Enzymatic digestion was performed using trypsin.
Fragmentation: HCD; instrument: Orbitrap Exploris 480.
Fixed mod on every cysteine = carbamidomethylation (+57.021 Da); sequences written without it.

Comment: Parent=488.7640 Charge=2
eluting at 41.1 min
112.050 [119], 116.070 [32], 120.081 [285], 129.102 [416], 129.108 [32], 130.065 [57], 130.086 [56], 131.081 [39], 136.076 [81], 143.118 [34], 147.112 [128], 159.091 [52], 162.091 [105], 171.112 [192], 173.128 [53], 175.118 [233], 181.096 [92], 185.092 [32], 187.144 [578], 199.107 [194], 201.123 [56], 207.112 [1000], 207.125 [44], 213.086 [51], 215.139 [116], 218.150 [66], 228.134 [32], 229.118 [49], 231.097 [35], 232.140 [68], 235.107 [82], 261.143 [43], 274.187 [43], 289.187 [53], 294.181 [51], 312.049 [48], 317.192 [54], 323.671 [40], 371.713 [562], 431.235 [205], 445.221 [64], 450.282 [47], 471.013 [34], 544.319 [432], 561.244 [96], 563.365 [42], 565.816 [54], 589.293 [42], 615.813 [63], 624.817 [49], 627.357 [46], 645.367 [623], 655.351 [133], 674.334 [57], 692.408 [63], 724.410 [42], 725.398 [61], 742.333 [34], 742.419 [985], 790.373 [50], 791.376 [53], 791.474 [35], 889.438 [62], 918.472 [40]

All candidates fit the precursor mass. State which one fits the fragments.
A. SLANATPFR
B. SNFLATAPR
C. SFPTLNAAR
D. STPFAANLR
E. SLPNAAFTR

Answer: C (SFPTLNAAR). Matched b and y ions: 3 for A, 1 for B, 8 for C, 2 for D and 2 for E.

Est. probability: 99%
Annotated peaks: 207.112 (a2), 742.419 (y7), 645.367 (y6), 187.144 (internal-TL-CO), 371.713 (y7++), 544.319 (y5), 120.081 (imm(F)), 175.118 (y1), 431.235 (y4), 199.107 (internal-PT), 171.112 (internal-PT-CO), 215.139 (internal-TL), 181.096 (internal-PT-H2O), 235.107 (b2), 725.398 (y7-NH3), 317.192 (y3), 627.357 (y6-H2O), 724.410 (y7-H2O), 228.134 (internal-LN)